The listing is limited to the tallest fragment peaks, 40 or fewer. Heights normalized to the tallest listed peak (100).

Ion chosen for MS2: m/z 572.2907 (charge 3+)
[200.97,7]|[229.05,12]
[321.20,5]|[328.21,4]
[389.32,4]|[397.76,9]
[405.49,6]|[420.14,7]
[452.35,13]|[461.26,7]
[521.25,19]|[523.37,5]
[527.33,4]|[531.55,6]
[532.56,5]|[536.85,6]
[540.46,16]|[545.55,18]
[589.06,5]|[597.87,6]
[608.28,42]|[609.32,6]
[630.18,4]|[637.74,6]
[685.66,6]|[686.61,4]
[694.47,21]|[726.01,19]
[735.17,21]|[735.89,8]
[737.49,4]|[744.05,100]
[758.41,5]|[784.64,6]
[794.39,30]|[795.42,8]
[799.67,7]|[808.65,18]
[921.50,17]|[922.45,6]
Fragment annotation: 744.05 [y(12)^2], 608.28 [y(5)], 794.39 [y(6)], 694.47 [y(11)^2], 521.25 [y(4)], 545.55 [b(9)-H2O^2], 808.65 [y(13)^2], 921.50 [b(8)], 452.35 [b(8)-H2O^2], 229.05 [b(2)], 795.42 [y(6) 13C], 461.26 [b(8)^2], 420.14 [y(3)], 637.74 [y(10)^2], 597.87 [b(10)^2], 609.32 [y(5) 13C], 321.20 [y(2)], 328.21 [b(3)]
First choice: VEVLHQSQWSTVC[Propionamide]K, fairly high
Calculated mass: 1713.8508 Da
Mass error: -0.3 ppm
Protein match: CD5 antigen-like (Cd5l, Q9QWK4)
Protein positions: 154-167
Observed mass: 1713.850 Da
Order taken from the database: H5-Q8, C13-K14

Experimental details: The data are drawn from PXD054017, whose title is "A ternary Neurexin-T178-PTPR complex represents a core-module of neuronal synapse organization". Species in the dataset: Mus musculus and Rattus norvegicus. Protease used: trypsin. Expect fragment mass errors of up to 0.5 m/z.